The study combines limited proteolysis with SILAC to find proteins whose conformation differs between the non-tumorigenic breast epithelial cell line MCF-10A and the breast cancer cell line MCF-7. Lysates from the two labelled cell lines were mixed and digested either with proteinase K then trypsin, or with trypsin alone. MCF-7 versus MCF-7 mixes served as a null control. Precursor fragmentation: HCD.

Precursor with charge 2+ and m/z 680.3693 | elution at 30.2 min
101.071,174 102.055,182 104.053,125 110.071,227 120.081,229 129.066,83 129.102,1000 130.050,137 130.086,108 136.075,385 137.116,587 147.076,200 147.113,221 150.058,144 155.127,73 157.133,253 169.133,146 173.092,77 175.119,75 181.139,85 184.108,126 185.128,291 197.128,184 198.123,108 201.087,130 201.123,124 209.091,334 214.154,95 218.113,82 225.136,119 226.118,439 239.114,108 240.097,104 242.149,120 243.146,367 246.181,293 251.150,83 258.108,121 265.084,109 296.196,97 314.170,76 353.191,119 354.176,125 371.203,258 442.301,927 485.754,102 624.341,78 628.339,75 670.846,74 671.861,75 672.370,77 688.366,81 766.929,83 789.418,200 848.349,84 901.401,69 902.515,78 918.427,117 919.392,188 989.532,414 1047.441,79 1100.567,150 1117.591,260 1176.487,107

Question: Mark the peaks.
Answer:
129.102,y1-H2O
442.301,y4
226.118,b2-NH3
989.532,y9
243.146,b2
246.181,y2
1117.591,y10
371.203,b3
147.113,y1
789.418,y7
101.071,Imm-Q
1100.567,y10-NH3
104.053,Imm-M
354.176,b3-NH3
353.191,b3-H2O
225.136,b2-H2O
918.427,b8
130.086,y1-NH3
296.196,int. PVV
688.366,y6
672.370,b6
671.861,prec-NH3 2+
901.401,b8-NH3

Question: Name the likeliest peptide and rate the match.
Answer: NKQSLTMDPVVK (0.99)